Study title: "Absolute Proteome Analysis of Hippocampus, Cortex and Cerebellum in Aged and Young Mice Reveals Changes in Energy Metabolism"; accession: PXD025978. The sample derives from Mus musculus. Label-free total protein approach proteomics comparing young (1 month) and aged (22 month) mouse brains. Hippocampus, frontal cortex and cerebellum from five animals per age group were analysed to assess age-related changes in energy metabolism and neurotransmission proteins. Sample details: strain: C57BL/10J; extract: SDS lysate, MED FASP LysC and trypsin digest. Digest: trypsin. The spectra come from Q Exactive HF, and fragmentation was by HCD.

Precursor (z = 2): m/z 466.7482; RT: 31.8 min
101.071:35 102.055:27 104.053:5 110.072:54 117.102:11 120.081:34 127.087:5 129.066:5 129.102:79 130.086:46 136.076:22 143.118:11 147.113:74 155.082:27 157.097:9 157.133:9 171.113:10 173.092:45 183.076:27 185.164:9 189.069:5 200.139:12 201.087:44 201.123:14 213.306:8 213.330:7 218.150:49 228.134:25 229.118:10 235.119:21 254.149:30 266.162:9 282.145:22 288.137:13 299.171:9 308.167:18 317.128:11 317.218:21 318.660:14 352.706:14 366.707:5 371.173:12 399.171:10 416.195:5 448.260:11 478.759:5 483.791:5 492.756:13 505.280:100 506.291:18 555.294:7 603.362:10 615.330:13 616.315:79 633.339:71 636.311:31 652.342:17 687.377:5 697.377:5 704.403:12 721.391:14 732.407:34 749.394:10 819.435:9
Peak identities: 147.113 [y1], 218.150 [y2], 317.218 [y3], 448.260 [y4], 505.280 [y5], 633.339 [y6], 732.407 [y7], 366.707 [y7^2+], 201.087 [b2], 129.102 [y1-18], 130.086 [y1-17], 200.139 [y2-18], 201.123 [y2-17], 616.315 [y6-17], 183.076 [b2-18], 282.145 [b3-18], 102.055 [a1], 173.092 [a2], 143.118 [internal-AV-28], 171.113 [internal-AV], 189.069 [internal-GM], 228.134 [internal-VQ], 288.137 [internal-GMV], 299.171 [internal-AVQ], 317.128 [internal-QGM], 416.195 [internal-VQGM], 101.071 [immonium Q], 104.053 [immonium M]
Assignment: EAVQGMVAK
Estimated confidence: very high
Also possible: none
PTMs: none
Calculated mass: 931.4797 Da
From protein: Voltage-dependent calcium channel subunit alpha-2/delta-2 (Cacna2d2, Q6PHS9)
Protein's organism: Mus musculus
Residues whose order the peaks leave open: E1-A2